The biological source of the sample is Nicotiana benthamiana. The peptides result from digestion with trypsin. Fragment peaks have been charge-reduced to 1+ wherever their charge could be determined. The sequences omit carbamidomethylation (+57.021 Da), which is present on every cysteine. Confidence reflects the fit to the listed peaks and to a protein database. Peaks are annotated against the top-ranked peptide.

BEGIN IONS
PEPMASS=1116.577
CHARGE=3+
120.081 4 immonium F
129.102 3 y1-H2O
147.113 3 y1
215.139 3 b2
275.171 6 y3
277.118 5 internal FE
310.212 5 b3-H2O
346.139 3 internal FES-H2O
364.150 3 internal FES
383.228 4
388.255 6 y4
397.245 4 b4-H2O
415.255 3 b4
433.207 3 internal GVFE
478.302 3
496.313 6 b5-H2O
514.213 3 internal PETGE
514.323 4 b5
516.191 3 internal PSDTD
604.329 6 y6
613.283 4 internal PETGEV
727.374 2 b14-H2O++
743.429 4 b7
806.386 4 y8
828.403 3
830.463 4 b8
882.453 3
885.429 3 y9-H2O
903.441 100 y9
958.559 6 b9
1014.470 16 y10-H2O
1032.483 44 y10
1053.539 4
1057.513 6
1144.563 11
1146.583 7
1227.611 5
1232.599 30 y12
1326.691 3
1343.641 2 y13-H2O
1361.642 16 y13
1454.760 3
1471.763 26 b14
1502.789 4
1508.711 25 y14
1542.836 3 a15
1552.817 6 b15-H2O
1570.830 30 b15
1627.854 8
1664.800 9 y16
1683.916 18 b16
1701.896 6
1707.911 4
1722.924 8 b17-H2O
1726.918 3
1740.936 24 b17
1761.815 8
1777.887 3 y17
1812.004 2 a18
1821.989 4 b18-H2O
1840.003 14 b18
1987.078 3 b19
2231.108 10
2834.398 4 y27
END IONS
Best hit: ITLSVTQSKPETGEVIGVFESIQ(deam)PSDTDLGAK
ID confidence: firm, 99%
Alternative assignments: none found
PTMs: deamidation on Q23
Formula: C146H239N35O54
Theoretical neutral mass: 3346.7032 Da
Explained intensity: 84%
Cleavages seen: 20 of 31
Observed mass: 3346.709 Da